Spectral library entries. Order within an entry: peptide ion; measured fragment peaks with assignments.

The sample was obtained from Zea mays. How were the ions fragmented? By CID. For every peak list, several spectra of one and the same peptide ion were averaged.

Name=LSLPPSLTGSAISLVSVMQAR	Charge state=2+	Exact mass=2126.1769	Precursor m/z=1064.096
mz | height | ion
:--- | :--- | :---
411.256 | 7 | b4
505.247 | 5 | y4
543.253 | 3 | 
645.242 | 4 | 
690.410 | 4 | b7-H2O
691.346 | 14 | y6
708.420 | 11 | b7
790.413 | 7 | y7
791.457 | 4 | b8-H2O
809.466 | 10 | b8
898.982 | 5 | 
907.485 | 100 | y18++
953.521 | 3 | b10
964.025 | 15 | y19++
990.528 | 9 | y9
992.530 | 4 | 
1025.561 | 3 | 
1055.582 | 6 | 
1066.478 | 6 | 
1066.569 | 5 | 
1103.612 | 3 | y10
1104.612 | 3 | y10 isotope
1137.643 | 4 | b12
1174.643 | 5 | y11
1318.703 | 4 | y13
1420.740 | 3 | 
Posterior probability: 99%

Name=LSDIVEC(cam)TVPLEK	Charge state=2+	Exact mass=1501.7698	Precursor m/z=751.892
mz | height | ion
:--- | :--- | :---
276.152 | 13 | y2
284.193 | 12 | 
298.135 | 20 | b3-H2O
316.146 | 59 | b3
341.182 | 19 | 
391.122 | 10 | internal-EC(cam)T
401.234 | 51 | a4
402.226 | 12 | 
411.217 | 9 | b4-H2O
415.211 | 18 | internal-SDIV
416.127 | 9 | 
429.227 | 23 | b4
454.165 | 10 | 
459.249 | 9 | 
486.284 | 75 | y4
490.259 | 8 | 
498.245 | 18 | 
500.294 | 12 | a5
501.215 | 8 | 
501.312 | 10 | 
515.257 | 10 | 
528.298 | 27 | b5
572.247 | 13 | 
585.354 | 16 | y5
599.253 | 10 | 
603.269 | 9 | 
645.321 | 14 | 
657.323 | 18 | 
662.272 | 13 | 
672.807 | 10 | 
685.069 | 11 | 
686.398 | 15 | y6
687.393 | 10 | y6 isotope
688.370 | 9 | 
688.394 | 14 | 
688.400 | 10 | 
689.826 | 8 | 
695.338 | 15 | y12++
699.341 | 12 | 
719.331 | 8 | 
743.822 | 8 | 
744.811 | 14 | 
753.836 | 29 | 
787.327 | 10 | 
799.341 | 10 | b7-H2O
818.373 | 16 | 
819.363 | 10 | 
828.402 | 10 | 
828.487 | 8 | 
829.367 | 14 | 
830.434 | 8 | 
846.424 | 55 | y7
900.402 | 22 | b8-H2O
916.447 | 12 | 
919.408 | 12 | 
947.458 | 10 | 
975.462 | 100 | y8
999.464 | 13 | b9-H2O
1016.386 | 31 | 
1018.464 | 11 | 
1074.536 | 82 | y9
1127.577 | 14 | 
1135.570 | 9 | 
1303.650 | 12 | 
Posterior probability: 99%

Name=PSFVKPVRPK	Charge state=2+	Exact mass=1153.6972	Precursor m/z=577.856
mz | height | ion
:--- | :--- | :---
332.150 | 7 | b3
400.262 | 5 | y3
403.225 | 12 | a4
431.219 | 17 | b4
432.212 | 13 | 
513.800 | 12 | 
529.309 | 11 | y9++
569.336 | 35 | prec-NH3++
596.375 | 100 | y5
598.380 | 12 | 
724.474 | 88 | y6
727.447 | 8 | 
822.429 | 6 | 
823.535 | 35 | y7
909.476 | 11 | 
970.601 | 13 | y8
Posterior probability: 99%

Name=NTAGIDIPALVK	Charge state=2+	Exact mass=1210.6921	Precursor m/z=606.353
mz | height | ion
:--- | :--- | :---
216.094 | 13 | b2
231.056 | 24 | 
261.150 | 11 | 
302.093 | 48 | 
359.259 | 6 | y3
381.241 | 10 | internal-PALV
415.175 | 19 | 
429.242 | 6 | 
488.247 | 10 | 
490.735 | 17 | 
527.348 | 62 | y5
528.257 | 8 | 
554.250 | 9 | b6-H2O
560.284 | 13 | 
571.279 | 40 | 
572.272 | 11 | 
574.830 | 8 | 
597.341 | 18 | prec-H2O++
640.430 | 29 | y6
654.267 | 10 | 
671.259 | 11 | 
672.326 | 31 | 
680.391 | 8 | 
686.303 | 71 | 
724.350 | 9 | 
742.470 | 19 | 
755.454 | 81 | y7
766.351 | 12 | 
779.454 | 8 | 
784.344 | 28 | 
785.414 | 10 | 
799.389 | 100 | 
806.415 | 12 | 
855.553 | 19 | 
868.540 | 25 | y8
883.416 | 13 | 
912.468 | 44 | 
916.466 | 13 | 
925.560 | 88 | y9
980.469 | 22 | 
983.510 | 22 | 
986.518 | 7 | 
996.598 | 66 | y10
1000.464 | 11 | 
1107.627 | 7 | 
Posterior probability: 99%

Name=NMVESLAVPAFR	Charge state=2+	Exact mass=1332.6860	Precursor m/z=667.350
mz | height | ion
:--- | :--- | :---
218.091 | 15 | a2
246.086 | 23 | b2
316.145 | 4 | internal-VES
328.126 | 5 | b3-NH3
345.153 | 40 | b3
347.152 | 4 | 
457.168 | 5 | b4-NH3
473.243 | 9 | y4-NH3
474.194 | 16 | b4
490.269 | 83 | y4
527.257 | 4 | 
543.214 | 11 | b5-H2O
544.209 | 6 | b5-H2O isotope
561.226 | 12 | b5
589.337 | 48 | y5
639.269 | 5 | 
646.314 | 5 | a6
656.297 | 14 | b6-H2O
658.333 | 4 | prec-H2O++
660.373 | 98 | y6
674.308 | 7 | b6
727.336 | 5 | b7-H2O
728.321 | 9 | b7-NH3
745.343 | 16 | b7
773.456 | 40 | y7
826.401 | 4 | b8-H2O
827.392 | 4 | b8-NH3
842.477 | 3 | y8-H2O
844.412 | 6 | b8
860.487 | 83 | y8
971.519 | 8 | y9-H2O
989.529 | 100 | y9
1088.596 | 43 | y10
Posterior probability: 99%

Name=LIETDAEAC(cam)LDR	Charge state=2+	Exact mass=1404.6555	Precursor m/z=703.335
mz | height | ion
:--- | :--- | :---
199.176 | 13 | a2
215.134 | 13 | 
227.172 | 16 | b2
231.093 | 4 | internal-ET
328.111 | 8 | internal-ETD-H2O
344.172 | 6 | internal-IET
346.116 | 7 | internal-ETD
356.212 | 17 | b3
385.197 | 6 | 
399.147 | 12 | 
403.224 | 12 | y3
457.257 | 8 | b4
490.205 | 9 | 
520.216 | 9 | 
528.188 | 8 | 
530.236 | 7 | 
546.196 | 6 | 
546.216 | 4 | 
554.267 | 10 | b5-H2O
563.250 | 37 | y4
572.230 | 5 | 
572.285 | 10 | b5
574.767 | 8 | 
581.237 | 10 | y10-H2O++
583.773 | 82 | 
590.236 | 8 | y10++
599.224 | 7 | 
617.238 | 7 | 
625.309 | 4 | b6-H2O
634.288 | 69 | y5
636.285 | 8 | 
637.778 | 17 | y11-H2O++
640.313 | 4 | 
643.322 | 11 | b6
646.779 | 10 | y11++
659.280 | 8 | 
683.275 | 15 | 
694.318 | 18 | prec-H2O++
745.322 | 9 | y6-H2O
763.328 | 59 | y6
772.364 | 9 | b7
782.346 | 18 | 
834.363 | 59 | y7
881.409 | 11 | 
891.402 | 11 | 
915.422 | 5 | 
916.433 | 8 | 
917.431 | 11 | 
918.490 | 6 | 
949.391 | 71 | y8
982.457 | 16 | 
1032.427 | 7 | y9-H2O
1050.438 | 94 | y9
1069.490 | 10 | 
1161.472 | 15 | y10-H2O
1163.479 | 5 | 
1166.539 | 31 | 
1179.477 | 100 | y10
Posterior probability: 99%